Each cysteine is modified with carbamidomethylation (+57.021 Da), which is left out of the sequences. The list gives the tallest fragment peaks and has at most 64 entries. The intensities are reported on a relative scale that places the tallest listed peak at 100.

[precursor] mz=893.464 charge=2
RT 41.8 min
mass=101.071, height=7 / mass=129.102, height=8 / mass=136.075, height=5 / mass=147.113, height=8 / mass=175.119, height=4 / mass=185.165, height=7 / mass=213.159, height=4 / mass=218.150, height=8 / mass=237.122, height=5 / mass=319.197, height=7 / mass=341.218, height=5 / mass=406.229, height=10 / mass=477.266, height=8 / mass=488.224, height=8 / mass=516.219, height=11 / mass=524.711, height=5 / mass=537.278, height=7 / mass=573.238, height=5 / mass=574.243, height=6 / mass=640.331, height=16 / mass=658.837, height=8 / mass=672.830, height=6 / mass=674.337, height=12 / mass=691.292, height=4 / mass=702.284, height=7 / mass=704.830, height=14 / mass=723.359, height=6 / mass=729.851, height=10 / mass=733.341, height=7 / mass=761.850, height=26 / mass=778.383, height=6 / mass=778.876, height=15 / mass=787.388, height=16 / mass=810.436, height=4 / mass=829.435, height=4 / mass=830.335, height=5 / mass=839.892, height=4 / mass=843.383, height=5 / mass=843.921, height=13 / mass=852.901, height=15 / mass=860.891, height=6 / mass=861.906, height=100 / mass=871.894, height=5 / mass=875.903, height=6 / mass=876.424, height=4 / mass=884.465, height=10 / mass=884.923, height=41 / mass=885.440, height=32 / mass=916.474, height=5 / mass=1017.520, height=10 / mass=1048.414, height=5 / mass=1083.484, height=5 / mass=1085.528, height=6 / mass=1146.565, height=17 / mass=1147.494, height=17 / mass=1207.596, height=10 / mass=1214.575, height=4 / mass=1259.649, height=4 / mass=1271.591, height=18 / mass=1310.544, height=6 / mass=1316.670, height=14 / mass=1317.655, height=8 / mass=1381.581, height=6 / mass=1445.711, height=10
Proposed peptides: {"VLQEGIETNKHNFTR": "99%"}
Mods: none
Matched intensity: 24%
Cleavages seen: 10 of 14
Order not fixed by the main ion series: V1-L2, N9-K10, N12-T14
Labelled peaks: 175.119 y1+ | 537.278 y4+ | 674.337 y5+ | 916.474 y7+ | 1017.520 y8+ | 1146.565 y9+ | 1259.649 y10+ | 1316.670 y11+ | 658.837 y11++ | 1445.711 y12+ | 723.359 y12++ | 787.388 y13++ | 213.159 b2+ | 341.218 b3+ | 778.383 y13-H2O++ | 778.876 y13-NH3++ | 185.165 a2+ | 884.465 parent-H2O++ | 101.071 immonium Q
Probable co-eluting peptide: TYGGHGEQM(+15.99)AVYASTAK, charge 2, m/z 893.90; its peaks: 147.113 y1+ | 218.150 y2+ | 319.197 y3+ | 406.229 y4+ | 477.266 y5+ | 516.219 b5+ | 573.238 b6+ | 640.331 y6+ | 702.284 b7+ | 810.436 y8+ | 1048.414 b10+ | 1085.528 y10+ | 1214.575 y11+ | 1271.591 y12+ | 1310.544 b12+ | 1381.581 b13+

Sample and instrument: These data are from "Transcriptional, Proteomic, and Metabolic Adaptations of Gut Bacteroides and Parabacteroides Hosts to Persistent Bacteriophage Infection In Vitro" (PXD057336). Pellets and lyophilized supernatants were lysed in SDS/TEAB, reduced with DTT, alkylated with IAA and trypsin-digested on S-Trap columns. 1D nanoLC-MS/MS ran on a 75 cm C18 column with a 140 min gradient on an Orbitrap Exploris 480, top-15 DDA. Proteolytic enzyme: trypsin. Tandem mass spectra were obtained on Orbitrap Exploris 480 by means of HCD fragmentation.